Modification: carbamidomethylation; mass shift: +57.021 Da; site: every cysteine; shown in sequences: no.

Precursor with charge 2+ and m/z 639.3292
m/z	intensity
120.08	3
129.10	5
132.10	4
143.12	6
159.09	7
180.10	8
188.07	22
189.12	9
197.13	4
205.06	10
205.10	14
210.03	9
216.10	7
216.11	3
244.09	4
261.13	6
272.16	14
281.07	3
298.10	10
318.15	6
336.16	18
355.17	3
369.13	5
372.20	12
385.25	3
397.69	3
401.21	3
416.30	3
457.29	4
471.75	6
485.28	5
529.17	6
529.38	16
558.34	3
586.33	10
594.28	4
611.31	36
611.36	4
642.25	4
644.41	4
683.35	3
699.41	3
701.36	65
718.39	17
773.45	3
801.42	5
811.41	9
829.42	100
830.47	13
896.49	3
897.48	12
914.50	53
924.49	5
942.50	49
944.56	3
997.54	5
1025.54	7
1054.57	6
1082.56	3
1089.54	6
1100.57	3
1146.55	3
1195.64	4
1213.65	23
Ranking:
* SQRITDQLM(ox)GL: 0.99
Chemical formula: C52H92N16O19S | Calculated monoisotopic mass: 1276.6445 Da | Mass error: -0.5 ppm | From protein: 26S proteasome non-ATPase regulatory subunit 7 (rpn-8, O61792) | Residues: 221-231 | Stretches of unproven order: S1-Q2
Labelled peaks:
  132.10 y1
  189.12 y2
  336.16 y3
  216.10 b2
  372.20 b3
  485.28 b4
  586.33 b5
  701.36 b6
  829.42 b7
  942.50 b8
  471.75 b8^2+
  1089.54 b9
  1146.55 b10
  272.16 y3-64
  318.15 y3-18
  385.25 y4-64
  355.17 b3-17
  683.35 b6-18
  811.41 b7-18
  924.49 b8-18
  1025.54 b9-64
  1082.56 b10-64
  457.29 a4
  558.34 a5
  801.42 a7
  914.50 a8
  205.06 int M(ox)G
  244.09 int DQ
  261.13 int LM(ox)

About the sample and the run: Organism: Caenorhabditis elegans. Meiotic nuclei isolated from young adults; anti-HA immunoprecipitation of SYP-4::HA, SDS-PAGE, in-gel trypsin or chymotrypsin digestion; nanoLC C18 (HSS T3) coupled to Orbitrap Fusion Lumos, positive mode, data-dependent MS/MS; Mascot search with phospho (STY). The sample: strain: syp-4::ha(ie29); gfp::cosa-1(meIs8); genotype: HA-tagged SYP-4, GFP-tagged COSA-1; material: meiotic nuclei from germline; time: young adult (48 hours after L1); medium: peptone-enriched nematode growth medium with E. coli OP50; treatment: bait: anti-HA antibody (SYP-4::HA); extract: anti-HA immunoprecipitation, in-gel digestion. Protein cleavage by chymotrypsin.